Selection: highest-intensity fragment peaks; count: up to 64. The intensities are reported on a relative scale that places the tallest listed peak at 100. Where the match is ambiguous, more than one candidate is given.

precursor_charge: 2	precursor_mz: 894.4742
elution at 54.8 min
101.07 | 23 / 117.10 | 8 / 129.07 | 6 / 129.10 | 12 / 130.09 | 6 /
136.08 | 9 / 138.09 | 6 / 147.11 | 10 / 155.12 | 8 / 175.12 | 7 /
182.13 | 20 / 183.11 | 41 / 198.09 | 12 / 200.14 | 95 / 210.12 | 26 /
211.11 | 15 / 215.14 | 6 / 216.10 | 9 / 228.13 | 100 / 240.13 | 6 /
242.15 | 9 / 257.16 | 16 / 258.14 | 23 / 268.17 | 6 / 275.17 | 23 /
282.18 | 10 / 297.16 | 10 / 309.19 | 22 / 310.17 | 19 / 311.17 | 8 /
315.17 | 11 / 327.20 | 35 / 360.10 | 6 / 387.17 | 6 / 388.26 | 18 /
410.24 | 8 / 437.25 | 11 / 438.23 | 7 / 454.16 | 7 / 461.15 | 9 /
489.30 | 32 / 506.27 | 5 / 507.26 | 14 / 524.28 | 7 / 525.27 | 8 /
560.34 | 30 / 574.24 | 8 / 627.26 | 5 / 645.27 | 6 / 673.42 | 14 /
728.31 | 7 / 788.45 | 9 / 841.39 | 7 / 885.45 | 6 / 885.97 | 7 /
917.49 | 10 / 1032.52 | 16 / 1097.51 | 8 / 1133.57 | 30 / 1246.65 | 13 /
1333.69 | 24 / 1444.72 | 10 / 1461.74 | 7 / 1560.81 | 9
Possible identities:
1. QVVQSLTDEDIATIQK - very strong, 99%
Modifications: none
Monoisotopic mass: 1786.9313 Da
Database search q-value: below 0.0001
What each peak is: 101.07 a1 | 129.10 y1-H2O | 130.09 y1-NH3 | 147.11 y1 | 198.09 int. QS-H2O | 200.14 a2 | 210.12 b2-H2O | 211.11 b2-NH3 | 215.14 int. LT | 216.10 int. QS | 228.13 b2 | 242.15 int. IQ | 257.16 y2-H2O | 258.14 y2-NH3 | 275.17 y2 | 297.16 int. VQS-H2O | 309.19 b3-H2O | 310.17 b3-NH3 | 315.17 int. VQS | 327.20 b3 | 360.10 int. DED | 388.26 y3 | 437.25 b4-H2O | 438.23 b4-NH3 | 461.15 int. TDED | 489.30 y4 | 524.28 b5-H2O | 525.27 b5-NH3 | 560.34 y5 | 673.42 y6 | 788.45 y7 | 917.49 y8 | 1032.52 y9 | 1097.51 b10-H2O | 1133.57 y10 | 1246.65 y11 | 1333.69 y12 | 1444.72 y13-NH3 | 1461.74 y13 | 1560.81 y14

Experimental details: Sampled organism(s): Drosophila melanogaster. Enzyme: trypsin. Recorded with HCD fragmentation (instrument: Q Exactive).